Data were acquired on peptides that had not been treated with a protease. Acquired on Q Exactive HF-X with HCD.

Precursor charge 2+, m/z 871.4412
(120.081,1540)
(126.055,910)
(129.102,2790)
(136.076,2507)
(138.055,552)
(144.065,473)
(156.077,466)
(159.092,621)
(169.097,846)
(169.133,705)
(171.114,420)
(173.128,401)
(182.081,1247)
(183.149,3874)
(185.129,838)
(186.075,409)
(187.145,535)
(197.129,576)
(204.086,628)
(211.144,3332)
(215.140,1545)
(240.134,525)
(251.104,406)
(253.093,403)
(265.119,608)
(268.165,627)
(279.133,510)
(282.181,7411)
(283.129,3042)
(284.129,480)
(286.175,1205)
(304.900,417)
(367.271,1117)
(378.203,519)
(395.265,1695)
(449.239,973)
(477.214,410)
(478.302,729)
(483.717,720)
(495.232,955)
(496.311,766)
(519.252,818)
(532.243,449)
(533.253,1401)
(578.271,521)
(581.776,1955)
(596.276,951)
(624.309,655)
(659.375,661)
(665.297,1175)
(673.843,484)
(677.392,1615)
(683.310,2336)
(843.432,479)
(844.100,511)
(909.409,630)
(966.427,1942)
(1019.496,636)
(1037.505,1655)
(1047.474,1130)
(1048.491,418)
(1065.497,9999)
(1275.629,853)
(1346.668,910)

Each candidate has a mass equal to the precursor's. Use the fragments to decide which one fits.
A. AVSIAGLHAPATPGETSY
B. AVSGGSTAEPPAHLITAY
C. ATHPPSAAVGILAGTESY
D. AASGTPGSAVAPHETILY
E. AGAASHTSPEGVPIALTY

E
Counting the matched b and y ions gives 2 for A, 4 for B, 1 for C, 1 for D and 15 for E.

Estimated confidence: 0.99
Ion assignments: 1065.50 = b12 | 282.18 = internal PIA | 183.15 = internal PI-28 | 211.14 = internal PI | 283.13 = y2 | 136.08 = imm. Y | 683.31 = b8 | 581.78 = b13^2+ | 966.43 = b11 | 395.27 = internal PIAL | 1037.51 = a12 | 677.39 = y6 | 215.14 = internal LT | 533.25 = b12^2+ | 182.08 = y1 | 286.18 = internal ALT | 665.30 = b8-18 | 1047.47 = b12-18 | 449.24 = y4-18 | 495.23 = b6 | 596.28 = b7 | 1346.67 = b15 | 1275.63 = b14 | 185.13 = internal IA | 496.31 = internal PIALT | 483.72 = b11^2+ | 169.13 = internal VP-28 | 659.38 = y6-18 | 909.41 = b10 | 268.17 = internal ALT-18 | 265.12 = y2-18 | 197.13 = internal VP | 187.15 = internal LT-28 | 578.27 = b7-18 | 378.20 = y3-18 | 673.84 = b15^2+ | 477.21 = b6-18